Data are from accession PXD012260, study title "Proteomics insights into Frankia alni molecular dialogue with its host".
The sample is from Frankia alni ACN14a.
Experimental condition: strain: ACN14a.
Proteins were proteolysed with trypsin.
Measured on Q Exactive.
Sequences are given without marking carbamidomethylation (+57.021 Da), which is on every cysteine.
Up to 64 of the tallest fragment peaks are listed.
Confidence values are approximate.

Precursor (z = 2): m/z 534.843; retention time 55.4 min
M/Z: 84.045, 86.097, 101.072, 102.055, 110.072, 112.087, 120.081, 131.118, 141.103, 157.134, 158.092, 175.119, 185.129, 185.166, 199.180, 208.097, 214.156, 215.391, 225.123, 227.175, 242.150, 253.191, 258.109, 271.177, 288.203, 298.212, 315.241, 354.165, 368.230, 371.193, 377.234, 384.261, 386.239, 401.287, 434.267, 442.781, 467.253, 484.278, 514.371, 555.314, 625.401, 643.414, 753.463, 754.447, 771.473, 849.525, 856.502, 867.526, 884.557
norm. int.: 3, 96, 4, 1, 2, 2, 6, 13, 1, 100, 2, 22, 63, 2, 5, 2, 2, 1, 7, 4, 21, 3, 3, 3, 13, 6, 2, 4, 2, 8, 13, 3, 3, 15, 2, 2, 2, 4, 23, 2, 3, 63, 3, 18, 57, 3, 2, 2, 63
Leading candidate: AILQEILLR
Conf.: confident
Runners-up: nothing close
Share of listed intensity explained: 93%
Bond coverage: 7 of 8
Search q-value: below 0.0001
Species: Frankia alni
Precursor neutral mass: 1067.671 Da
Residues whose order the peaks leave open: A1-I2
Peak identities:
- 84.045: immonium E-H2O
- 86.097: immonium L/I
- 101.072: immonium Q
- 102.055: immonium E
- 112.087: immonium R-NH3
- 157.134: a(2)
- 158.092: y(1)-NH3
- 175.119: y(1)
- 185.129: b(2)
- 199.180: internal IL-CO
- 214.156: internal LQ-CO
- 227.175: internal IL
- 242.150: internal LQ
- 258.109: internal QE
- 271.177: y(2)-NH3
- 288.203: y(2)
- 298.212: b(3)
- 371.193: internal LQE
- 377.234: y(6)-H2O++
- 384.261: y(3)-NH3
- 386.239: y(6)++
- 401.287: y(3)
- 434.267: y(7)-NH3++
- 442.781: y(7)++
- 484.278: internal ILQE
- 514.371: y(4)
- 555.314: b(5)
- 625.401: y(5)-H2O
- 643.414: y(5)
- 753.463: y(6)-H2O
- 754.447: y(6)-NH3
- 771.473: y(6)
- 867.526: y(7)-NH3
- 884.557: y(7)